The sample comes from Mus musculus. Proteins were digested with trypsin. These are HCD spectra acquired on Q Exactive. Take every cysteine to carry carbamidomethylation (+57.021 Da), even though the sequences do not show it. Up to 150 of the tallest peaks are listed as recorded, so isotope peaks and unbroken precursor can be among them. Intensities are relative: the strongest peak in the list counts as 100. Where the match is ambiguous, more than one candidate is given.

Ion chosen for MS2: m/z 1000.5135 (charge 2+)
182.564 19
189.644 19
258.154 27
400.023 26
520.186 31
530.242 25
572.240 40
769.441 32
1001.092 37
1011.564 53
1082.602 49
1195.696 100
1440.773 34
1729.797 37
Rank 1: RTPMGLLLEALGQEQEAGS [90%]
Calculated monoisotopic mass: 1999.0044 Da; Error: +4.0 ppm; Intensity explained: 49%
Assigned peaks:
258.154 b2
769.441 b7
1011.564 b9
1082.602 b10
1195.696 b11